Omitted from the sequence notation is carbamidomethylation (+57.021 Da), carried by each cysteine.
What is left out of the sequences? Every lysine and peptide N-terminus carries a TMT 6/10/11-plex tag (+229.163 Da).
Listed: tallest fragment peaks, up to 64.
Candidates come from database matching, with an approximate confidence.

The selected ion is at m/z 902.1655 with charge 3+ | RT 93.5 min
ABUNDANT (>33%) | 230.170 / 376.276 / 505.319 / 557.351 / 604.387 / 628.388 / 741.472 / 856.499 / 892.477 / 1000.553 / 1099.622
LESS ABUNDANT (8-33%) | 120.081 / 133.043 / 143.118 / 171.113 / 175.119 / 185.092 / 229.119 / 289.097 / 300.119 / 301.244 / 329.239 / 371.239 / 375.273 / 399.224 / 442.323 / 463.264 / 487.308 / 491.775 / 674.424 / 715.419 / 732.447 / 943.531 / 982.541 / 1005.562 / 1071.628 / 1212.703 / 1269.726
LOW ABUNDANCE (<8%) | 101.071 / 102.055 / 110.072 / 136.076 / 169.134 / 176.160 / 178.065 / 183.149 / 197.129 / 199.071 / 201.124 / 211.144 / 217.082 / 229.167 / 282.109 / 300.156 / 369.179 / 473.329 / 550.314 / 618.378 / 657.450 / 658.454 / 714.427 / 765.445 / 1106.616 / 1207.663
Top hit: VLDALDSGVLGLDTTLCQVEK
P(correct): 99%
Close rivals: none close
Modified residues: only the fixed ones
Share of listed intensity explained: 80%
Backbone bonds with an ion: 19 of 20
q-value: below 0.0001
Species: Mus musculus
Precursor neutral mass: 2703.475 Da
Peak assignments: {"101.071": "immonium Q", "102.055": "immonium E", "133.043": "immonium C(cam)", "143.118": "LG-CO internal", "171.113": "LG internal", "199.071": "DT-H2O internal", "201.124": "LD-CO internal", "217.082": "DT internal", "229.119": "LD internal", "230.170": "cleaved tag", "289.097": "CQ internal", "300.156": "LDA internal", "301.244": "a1", "329.239": "b1", "376.276": "y1", "399.224": "LGLD internal", "442.323": "b2", "487.308": "y2-H2O", "505.319": "y2", "557.351": "b3", "604.387": "y3", "628.388": "b4", "715.419": "y4-NH3", "732.447": "y4", "741.472": "b5", "856.499": "b6", "892.477": "y5", "943.531": "b7", "982.541": "b8-H2O", "1000.553": "b8", "1005.562": "y6", "1071.628": "a9", "1099.622": "b9", "1106.616": "y7", "1207.663": "y8", "1212.703": "b10", "1269.726": "b11"}

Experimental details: Organism(s): Mus musculus. Experimental condition: material: skeletal muscle. Peptides were produced with trypsin as the protease. Measurements were performed with Q Exactive HF as the instrument.